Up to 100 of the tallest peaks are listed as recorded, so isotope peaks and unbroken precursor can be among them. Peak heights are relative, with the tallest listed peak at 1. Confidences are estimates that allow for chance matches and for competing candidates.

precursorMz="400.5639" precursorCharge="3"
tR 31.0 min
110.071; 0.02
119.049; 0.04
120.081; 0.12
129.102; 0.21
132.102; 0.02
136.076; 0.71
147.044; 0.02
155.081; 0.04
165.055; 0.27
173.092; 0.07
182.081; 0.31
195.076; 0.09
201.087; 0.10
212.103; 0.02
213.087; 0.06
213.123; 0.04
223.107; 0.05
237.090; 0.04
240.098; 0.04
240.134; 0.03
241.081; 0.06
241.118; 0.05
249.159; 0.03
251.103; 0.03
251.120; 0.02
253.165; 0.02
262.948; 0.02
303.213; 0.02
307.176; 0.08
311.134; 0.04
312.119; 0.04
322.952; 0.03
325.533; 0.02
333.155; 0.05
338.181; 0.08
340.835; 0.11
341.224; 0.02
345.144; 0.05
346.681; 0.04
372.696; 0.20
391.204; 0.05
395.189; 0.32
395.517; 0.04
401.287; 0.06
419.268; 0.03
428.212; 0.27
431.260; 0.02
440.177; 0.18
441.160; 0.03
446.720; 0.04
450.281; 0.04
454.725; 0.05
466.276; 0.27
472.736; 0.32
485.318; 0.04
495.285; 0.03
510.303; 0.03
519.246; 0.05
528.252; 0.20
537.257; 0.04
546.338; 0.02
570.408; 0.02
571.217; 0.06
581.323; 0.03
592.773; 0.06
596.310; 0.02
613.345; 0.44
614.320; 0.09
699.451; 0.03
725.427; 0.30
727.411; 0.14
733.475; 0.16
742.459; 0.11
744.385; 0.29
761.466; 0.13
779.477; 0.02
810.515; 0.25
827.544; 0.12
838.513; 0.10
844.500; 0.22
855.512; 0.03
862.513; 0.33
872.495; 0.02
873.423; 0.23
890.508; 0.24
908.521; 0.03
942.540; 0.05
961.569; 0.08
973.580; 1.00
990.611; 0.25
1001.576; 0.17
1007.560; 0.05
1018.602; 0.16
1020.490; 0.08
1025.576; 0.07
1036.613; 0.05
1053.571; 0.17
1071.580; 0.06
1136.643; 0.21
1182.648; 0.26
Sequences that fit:
1. KESKLRIYY (99%)
Mods: none | Elemental formula: C56H90N14O15 | Calculated monoisotopic mass: 1198.6710 Da | Error: -0.9 ppm | Matched intensity: 25% | Backbone bonds with an ion: 7 of 8 | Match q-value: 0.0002 | Protein match: Inositol 1,4,5-trisphosphate-gated calcium channel ITPR1 (ITPR1, Q14643) | Neutral mass: 1198.670 Da | Order not fixed by the main ion series: L5-R6
Assignments: [(182.081, "y1"), (345.144, "y2"), (727.411, "y5"), (855.512, "y6"), (942.540, "y7"), (1071.580, "y8"), (173.092, "b3^2"), (742.459, "b6"), (1018.602, "b8"), (1053.571, "y8-H2O"), (240.134, "b2-H2O"), (241.118, "b2-NH3"), (725.427, "b6-NH3"), (838.513, "b7-NH3"), (419.268, "b7-H2O^2"), (1001.576, "b8-NH3"), (990.611, "a8"), (485.318, "SKLR internal"), (546.338, "LRIY internal"), (136.076, "imm Y")]
Another precursor seems to contribute: QEAEMFKRY, 3+, precursor 401.19. Ions: y2 338.181, y3 466.276, y4 613.345, y5 744.385, y6 873.423, b8 1020.490

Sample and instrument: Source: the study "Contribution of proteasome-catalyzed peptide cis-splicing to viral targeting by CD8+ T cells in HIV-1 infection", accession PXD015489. Species of origin: Homo sapiens. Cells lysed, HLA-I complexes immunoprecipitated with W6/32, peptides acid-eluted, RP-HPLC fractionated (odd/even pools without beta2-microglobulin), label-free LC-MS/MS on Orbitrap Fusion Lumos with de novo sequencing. Experimental condition: strain: C8166; material: T cell line cells; treatment: uninfected; extract: HLA class I-bound peptides (W6/32 immunoprecipitation). The experiment did not involve protease digestion of the sample. Instrument of acquisition: Orbitrap Fusion Lumos.